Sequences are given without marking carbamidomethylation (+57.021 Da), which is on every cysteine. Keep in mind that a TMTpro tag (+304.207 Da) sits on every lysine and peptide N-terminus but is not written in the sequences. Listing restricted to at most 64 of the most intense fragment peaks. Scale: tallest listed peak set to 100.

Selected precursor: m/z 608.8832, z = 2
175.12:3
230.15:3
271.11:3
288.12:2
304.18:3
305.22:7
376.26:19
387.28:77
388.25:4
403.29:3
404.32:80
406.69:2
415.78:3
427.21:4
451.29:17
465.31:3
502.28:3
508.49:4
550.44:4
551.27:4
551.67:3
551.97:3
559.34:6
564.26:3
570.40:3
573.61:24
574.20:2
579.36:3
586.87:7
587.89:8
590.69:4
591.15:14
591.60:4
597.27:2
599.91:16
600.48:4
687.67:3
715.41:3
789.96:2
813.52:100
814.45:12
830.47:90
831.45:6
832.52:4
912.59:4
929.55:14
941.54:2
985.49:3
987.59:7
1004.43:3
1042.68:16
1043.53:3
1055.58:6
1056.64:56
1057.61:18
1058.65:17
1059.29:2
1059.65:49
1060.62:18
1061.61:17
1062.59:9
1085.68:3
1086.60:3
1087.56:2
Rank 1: VPTLDVLR
Confidence: 0.99
Modifications: only the fixed ones; Molecular formula: C49[13C]7H98N12[15N]2O15; Monoisotopic mass: 1215.7512 Da; Intensity explained: 55%; Cleavages seen: 5 of 7; Species: Streptomyces formicae; Order not fixed by the main ion series: P2-L4
Interpreted peaks:
175.12:3 [y1]
230.15:3 [n/a]
271.11:3 [y2-NH3]
288.12:2 [y2]
304.18:3 [n/a]
305.22:7 [n/a]
376.26:19 [a1]
387.28:77 [y3]
388.25:4 [y3 isotope]
403.29:3 [n/a]
404.32:80 [b1]
406.69:2 [n/a]
415.78:3 [n/a]
427.21:4 [n/a]
451.29:17 [n/a]
465.31:3 [n/a]
502.28:3 [y4]
508.49:4 [n/a]
550.44:4 [n/a]
551.27:4 [n/a]
551.67:3 [n/a]
551.97:3 [n/a]
559.34:6 [n/a]
564.26:3 [n/a]
570.40:3 [n/a]
573.61:24 [n/a]
574.20:2 [n/a]
579.36:3 [n/a]
586.87:7 [n/a]
587.89:8 [n/a]
590.69:4 [n/a]
591.15:14 [n/a]
591.60:4 [n/a]
597.27:2 [n/a]
599.91:16 [prec-H2O++]
600.48:4 [n/a]
687.67:3 [n/a]
715.41:3 [b4]
789.96:2 [n/a]
813.52:100 [y7]
814.45:12 [y7 isotope]
830.47:90 [b5]
831.45:6 [b5 isotope]
832.52:4 [n/a]
912.59:4 [n/a]
929.55:14 [b6]
941.54:2 [n/a]
985.49:3 [n/a]
987.59:7 [n/a]
1004.43:3 [n/a]
1042.68:16 [b7]
1043.53:3 [b7 isotope]
1055.58:6 [n/a]
1056.64:56 [n/a]
1057.61:18 [n/a]
1058.65:17 [n/a]
1059.29:2 [n/a]
1059.65:49 [n/a]
1060.62:18 [n/a]
1061.61:17 [n/a]
1062.59:9 [n/a]
1085.68:3 [n/a]
1086.60:3 [n/a]
1087.56:2 [n/a]

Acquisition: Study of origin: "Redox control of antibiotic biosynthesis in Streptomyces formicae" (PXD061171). Sample: Streptomyces formicae. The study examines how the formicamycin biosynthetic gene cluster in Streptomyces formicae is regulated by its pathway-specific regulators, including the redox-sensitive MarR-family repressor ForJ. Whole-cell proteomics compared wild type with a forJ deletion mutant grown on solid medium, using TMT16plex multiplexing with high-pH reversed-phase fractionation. Conditions of this sample: material: whole-cell biomass; medium: SFM agar; time: 5 days growth. Protease for the digest: trypsin. How were the spectra acquired? On Orbitrap Eclipse, using CID. The fragment scans are low resolution (about ±0.5 m/z).